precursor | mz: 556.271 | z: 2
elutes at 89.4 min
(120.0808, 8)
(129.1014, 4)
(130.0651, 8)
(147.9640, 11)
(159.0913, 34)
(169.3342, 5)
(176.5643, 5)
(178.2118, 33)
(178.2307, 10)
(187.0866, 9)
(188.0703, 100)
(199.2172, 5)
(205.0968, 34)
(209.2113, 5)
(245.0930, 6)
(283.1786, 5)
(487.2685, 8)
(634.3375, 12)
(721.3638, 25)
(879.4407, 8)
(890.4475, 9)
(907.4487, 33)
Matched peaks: 205.0968 is y1; 487.2685 is b3; 634.3375 is b4; 721.3638 is b5; 907.4487 is b6; 187.0866 is y1-H2O; 120.0808 is F immonium; 159.0913 is W immonium
Interpretation: K(+114.04)PFFSWW [0.98]
Modifications: a diglycine remnant of ubiquitin on K1
Molecular formula: C58H70N12O11
Theoretical neutral mass: 1110.5287 Da
Intensity explained: 43%
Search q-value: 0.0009
Protein match: Phosphatidylinositol 4-kinase type 2-alpha (PI4K2A, Q9BTU6)
Residues: 473-479
Neutral mass: 1110.527 Da
Order not shown by the fragments: K1-F3

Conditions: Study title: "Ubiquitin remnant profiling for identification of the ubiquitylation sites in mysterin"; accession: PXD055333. The specimen is from Homo sapiens. Sample conditions: strain: HEK293T; material: cells; genotype: mysterin wild type overexpression; extract: K-ε-GG ubiquitin remnant peptide enrichment. The digesting enzyme was trypsin. Acquired on Orbitrap Fusion Lumos with HCD.